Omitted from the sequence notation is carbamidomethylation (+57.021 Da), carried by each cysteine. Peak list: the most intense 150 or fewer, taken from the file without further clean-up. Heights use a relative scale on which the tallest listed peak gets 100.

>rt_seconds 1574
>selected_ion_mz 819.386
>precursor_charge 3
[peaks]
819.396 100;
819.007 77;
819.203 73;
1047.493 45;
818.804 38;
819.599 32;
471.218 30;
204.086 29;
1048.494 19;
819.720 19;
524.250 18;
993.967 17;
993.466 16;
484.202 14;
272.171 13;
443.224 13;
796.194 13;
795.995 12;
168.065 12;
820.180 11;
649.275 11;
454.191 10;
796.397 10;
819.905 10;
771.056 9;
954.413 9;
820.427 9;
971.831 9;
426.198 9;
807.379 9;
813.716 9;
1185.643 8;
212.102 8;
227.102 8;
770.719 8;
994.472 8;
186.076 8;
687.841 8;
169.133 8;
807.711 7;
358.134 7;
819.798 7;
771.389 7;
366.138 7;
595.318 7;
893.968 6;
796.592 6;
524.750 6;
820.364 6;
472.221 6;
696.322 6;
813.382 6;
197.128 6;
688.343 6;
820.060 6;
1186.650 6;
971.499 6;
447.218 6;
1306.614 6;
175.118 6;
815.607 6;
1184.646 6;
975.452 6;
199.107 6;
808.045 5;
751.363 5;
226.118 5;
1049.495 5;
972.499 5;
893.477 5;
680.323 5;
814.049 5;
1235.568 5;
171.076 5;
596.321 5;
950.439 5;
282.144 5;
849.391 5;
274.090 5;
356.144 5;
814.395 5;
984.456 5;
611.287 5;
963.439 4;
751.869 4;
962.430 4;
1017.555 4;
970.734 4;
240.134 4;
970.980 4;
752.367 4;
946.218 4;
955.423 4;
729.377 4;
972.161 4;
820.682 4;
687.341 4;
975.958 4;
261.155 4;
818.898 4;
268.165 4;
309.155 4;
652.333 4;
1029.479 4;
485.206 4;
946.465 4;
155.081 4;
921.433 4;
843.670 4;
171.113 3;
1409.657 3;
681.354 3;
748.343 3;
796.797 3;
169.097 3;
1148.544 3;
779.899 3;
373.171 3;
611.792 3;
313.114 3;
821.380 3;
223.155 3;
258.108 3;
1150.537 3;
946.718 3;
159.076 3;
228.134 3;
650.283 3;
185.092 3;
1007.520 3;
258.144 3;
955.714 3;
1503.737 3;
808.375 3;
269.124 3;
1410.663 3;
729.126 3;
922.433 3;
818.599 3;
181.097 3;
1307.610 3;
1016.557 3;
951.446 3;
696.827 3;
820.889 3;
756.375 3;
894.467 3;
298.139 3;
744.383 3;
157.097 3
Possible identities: {"AGDNIPEEQPVASTPTTVSDGENK": "99%"}
Bonds covered: 13 of 23
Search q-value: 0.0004
Observed mass: 2455.136 Da
Ions assigned:
ion	m/z
int VAS-H2O	240.134
int VAS	258.144
y2	261.155
int PVA	268.165
int PEE	356.144
b4	358.134
y3-NH3	373.171
a5	443.224
y4	447.218
b5-NH3	454.191
b5	471.218
b5 M+1	472.221
int PEEQ	484.202
int PEEQ M+1	485.206
y10++	524.250
y10++ M+1	524.750
y6	649.275
y6 M+1	650.283
int PEEQPV	680.323
y7	748.343
y16-NH3++	807.379
parent-H2O+++	813.382
parent-H2O+++ M+1	813.716
parent-H2O+++ M+2	814.049
y8	849.391
y9	950.439
y9 M+1	951.446
b9	954.413
b9 M+1	955.423
y19-H2O++	984.456
y19++	993.466
y19++ M+1	993.967
y19++ M+2	994.472
y10-H2O	1029.479
y10	1047.493
y10 M+1	1048.494
y10 M+2	1049.495
y11	1148.544
b11	1150.537
y12	1235.568
y13	1306.614
y13 M+1	1307.610
b14	1409.657
b14 M+1	1410.663

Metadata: Proteins were cut into peptides with trypsin. Fragmentation was done with HCD.